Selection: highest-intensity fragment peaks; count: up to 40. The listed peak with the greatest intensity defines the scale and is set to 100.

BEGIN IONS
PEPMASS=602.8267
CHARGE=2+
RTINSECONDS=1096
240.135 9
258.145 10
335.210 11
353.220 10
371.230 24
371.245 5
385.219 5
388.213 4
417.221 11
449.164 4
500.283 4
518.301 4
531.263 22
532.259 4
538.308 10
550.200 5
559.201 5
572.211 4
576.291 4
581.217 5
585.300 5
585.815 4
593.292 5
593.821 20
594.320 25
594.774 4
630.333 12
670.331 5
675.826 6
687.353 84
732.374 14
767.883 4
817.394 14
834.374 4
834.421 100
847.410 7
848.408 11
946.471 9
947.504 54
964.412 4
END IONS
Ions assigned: 834.42 = y7; 687.35 = y6; 947.50 = y8; 594.32 = prec-17(2+); 371.23 = b3; 531.26 = y4; 593.82 = prec-18(2+); 817.39 = y7-17; 630.33 = y5; 417.22 = y3; 538.31 = y9(2+); 353.22 = b3-18; 258.15 = b2; 240.14 = b2-18; 670.33 = y6-17; 500.28 = b4-18; 518.30 = b4
Best match: EKLFGVNQNR (0.99)
Theoretical neutral mass: 1203.6360 Da
Mass error: +2.3 ppm
Cleavages seen: 7 of 9
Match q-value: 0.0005
Order not shown by the fragments: Q8-R10

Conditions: Source species: Adineta vaga. Experimental condition: material: whole animal soluble protein extract. The enzyme used for digestion was trypsin. For these measurements the instrument was timsTOF Pro.